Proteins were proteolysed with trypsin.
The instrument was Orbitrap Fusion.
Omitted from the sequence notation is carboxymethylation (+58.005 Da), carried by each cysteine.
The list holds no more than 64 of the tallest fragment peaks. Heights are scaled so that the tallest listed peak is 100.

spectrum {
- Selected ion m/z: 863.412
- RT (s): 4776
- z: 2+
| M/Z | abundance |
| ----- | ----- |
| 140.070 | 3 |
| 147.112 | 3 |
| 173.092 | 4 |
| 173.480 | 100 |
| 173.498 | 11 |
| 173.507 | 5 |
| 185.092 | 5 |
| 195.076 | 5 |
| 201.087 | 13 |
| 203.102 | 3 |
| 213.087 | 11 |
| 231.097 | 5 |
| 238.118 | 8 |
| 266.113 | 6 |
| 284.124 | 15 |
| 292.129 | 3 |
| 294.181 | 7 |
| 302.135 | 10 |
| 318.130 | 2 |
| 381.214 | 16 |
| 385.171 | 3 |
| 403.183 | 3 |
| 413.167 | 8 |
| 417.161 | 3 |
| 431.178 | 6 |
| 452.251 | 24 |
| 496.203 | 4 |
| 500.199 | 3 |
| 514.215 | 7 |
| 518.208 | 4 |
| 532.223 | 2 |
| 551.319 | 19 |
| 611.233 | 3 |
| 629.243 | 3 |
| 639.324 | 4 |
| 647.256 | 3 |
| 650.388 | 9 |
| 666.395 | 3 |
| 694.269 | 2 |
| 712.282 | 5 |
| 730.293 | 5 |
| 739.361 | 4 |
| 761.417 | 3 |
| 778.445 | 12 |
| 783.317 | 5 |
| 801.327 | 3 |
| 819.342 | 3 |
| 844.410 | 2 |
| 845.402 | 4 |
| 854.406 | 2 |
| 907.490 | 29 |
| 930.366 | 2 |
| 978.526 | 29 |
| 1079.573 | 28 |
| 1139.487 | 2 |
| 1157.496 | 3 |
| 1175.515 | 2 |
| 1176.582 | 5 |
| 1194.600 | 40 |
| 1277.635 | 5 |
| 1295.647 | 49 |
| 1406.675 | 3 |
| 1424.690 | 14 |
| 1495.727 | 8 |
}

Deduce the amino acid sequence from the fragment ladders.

The precursor at m/z 863.412, charge 2+, has a neutral mass of 1724.809 Da.

From a start of water plus a proton (19.018), the y ions read from the C-terminal end:
y1 147.112: +128.094 = K
y2 294.181: +147.069 = F
y3 381.214: +87.033 = S
y4 452.251: +71.037 = A
y5 551.319: +99.068 = V
y6 650.388: +99.069 = V
y7 778.445: +128.057 = Q
y8 907.490: +129.045 = E
y9 978.526: +71.036 = A
y10 1079.573: +101.047 = T
y11 1194.600: +115.027 = D
y12 1295.647: +101.047 = T
y13 1424.690: +129.043 = E
y14 1495.727: +71.037 = A
Step from the final y ion to the whole peptide (MH+): 230.09 = a gap, perhaps E + T, or M + V

From a start of one proton (1.007), the b ions read from the N-terminal end:
b2 231.097: +230.090 = a gap, perhaps E + T, or M + V
b3 302.135: +71.038 = A
b4 431.178: +129.043 = E
b5 532.223: +101.045 = T
b6 647.256: +115.033 = D
b8 819.342: +172.086 = a gap, perhaps A + T
b? 1175.515: +356.173 = a gap (residues unknown)

Partial sequence: <gap 230.090>AETDTAEQVVASFK.

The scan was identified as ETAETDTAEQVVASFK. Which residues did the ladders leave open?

230.090: ET, 230.090 by calculation
The whole peptide comes to 1724.810 Da, against 1724.809 measured.

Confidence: high
Assignments:
y12 1295.647
y11 1194.600
y9 978.526
y8 907.490
y10 1079.573
y4 452.251
y5 551.319
y3 381.214
b3-18 284.124
y13 1424.690
internal-AE 201.087
y7 778.445
b2-18 213.087
b3 302.135
y6 650.388
y14 1495.727
b4-18 413.167
b5-18 514.215
y2 294.181
b4 431.178
b7-18 730.293
b2 231.097
y12-18 1277.635
y11-18 1176.582
y14-18(2+) 739.361
y12-18(2+) 639.324
internal-TA 173.092
a4 403.183
y1 147.112
a2 203.102
y13-18 1406.675
b8-18 801.327
y7-17 761.417
b6-18 629.243
b6 647.256
b11-18 1157.496
internal-AETD 417.161
b8 819.342
internal-TDT 318.130
b5 532.223
precursor-18(2+) 854.406
b11 1175.515
b9-18 930.366